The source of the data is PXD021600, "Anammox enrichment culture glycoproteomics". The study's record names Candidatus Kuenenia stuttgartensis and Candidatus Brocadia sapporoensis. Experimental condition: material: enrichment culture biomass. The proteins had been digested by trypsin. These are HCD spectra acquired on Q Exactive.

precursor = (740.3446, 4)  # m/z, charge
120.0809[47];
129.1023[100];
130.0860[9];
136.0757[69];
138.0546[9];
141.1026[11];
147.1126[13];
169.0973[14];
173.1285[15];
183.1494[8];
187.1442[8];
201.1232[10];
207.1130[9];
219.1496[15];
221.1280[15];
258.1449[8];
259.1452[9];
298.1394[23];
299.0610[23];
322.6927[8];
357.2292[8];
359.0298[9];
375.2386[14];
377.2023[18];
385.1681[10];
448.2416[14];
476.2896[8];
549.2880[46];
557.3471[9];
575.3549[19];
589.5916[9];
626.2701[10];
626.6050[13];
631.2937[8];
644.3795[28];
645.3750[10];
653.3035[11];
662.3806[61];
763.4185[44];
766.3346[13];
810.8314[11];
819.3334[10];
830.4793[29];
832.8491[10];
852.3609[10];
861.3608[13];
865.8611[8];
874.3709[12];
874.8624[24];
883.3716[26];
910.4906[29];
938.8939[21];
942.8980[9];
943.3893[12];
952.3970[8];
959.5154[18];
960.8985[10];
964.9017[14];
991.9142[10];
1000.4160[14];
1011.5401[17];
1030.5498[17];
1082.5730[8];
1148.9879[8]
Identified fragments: 147.11 = y1; 377.20 = y3; 448.24 = y4; 549.29 = y5; 763.42 = y7; 910.49 = y8; 1011.54 = y9; 1082.57 = y10; 832.85 = y15(2+); 883.37 = y16(2+); 964.90 = y17(2+); 1000.42 = y18(2+); 375.24 = b3; 476.29 = b4; 575.35 = b5; 662.38 = b6; 830.48 = b8; 959.52 = b9; 1030.55 = b10; 874.86 = b16(2+); 938.89 = b17(2+); 1148.99 = b21(2+); 129.10 = y1-H2O; 130.09 = y1-NH3; 258.14 = y2-H2O; 766.33 = y14-H2O(2+); 874.37 = y16-H2O(2+); 991.91 = y18-NH3(2+); 259.15 = b2-NH3; 357.23 = b3-H2O; 557.35 = b5-H2O; 644.38 = b6-H2O; 322.69 = b6-H2O(2+); 865.86 = b16-H2O(2+); 141.10 = PA-CO internal; 169.10 = PA internal; 173.13 = VT-CO internal; 201.12 = VT internal; 298.14 = PAE internal; 385.17 = SPAE internal; 120.08 = imm. F; 136.08 = imm. Y
Candidate: KFVTVSPAEAYTDEDGQATFTITATEK, carrying a calcium ion in place of two protons (+37.947 Da) at an undetermined site [very likely, 90%]
Taxon: Candidatus Brocadia
Observed mass: 2957.349 Da